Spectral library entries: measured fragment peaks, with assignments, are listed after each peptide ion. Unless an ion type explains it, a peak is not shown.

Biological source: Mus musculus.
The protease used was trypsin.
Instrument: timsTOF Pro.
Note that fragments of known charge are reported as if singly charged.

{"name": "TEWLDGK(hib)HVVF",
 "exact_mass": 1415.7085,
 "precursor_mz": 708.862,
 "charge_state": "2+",
 "m_z": [1416.719, 1186.626, 1251.637, 1152.572, 887.462, 1000.546, 417.178, 772.435, 1223.644, 1124.575, 530.262, 1053.499, 1233.626, 645.288, 501.280, 1169.607, 916.450, 231.098, 1134.562, 715.413, 265.155, 1315.673, 415.199, 524.250, 869.455, 508.287, 203.103],
 "y": [999, 671, 512, 435, 407, 262, 186, 168, 150, 97, 89, 73, 69, 68, 65, 53, 37, 31, 26, 25, 25, 20, 16, 13, 12, 11, 11],
 "assignment": ["parent", "y9", "b10", "b9", "y7", "y8", "b3", "y6", "a10", "a9", "b4", "b8", "b10-H2O", "b5", "y4", "y9-NH3", "b7", "b2", "b9-H2O", "y5", "y2", "y10", "int WLD", "int DGK(hib)H", "y7-H2O", "int GK(hib)HV", "a2"]}
Est. probability: 90%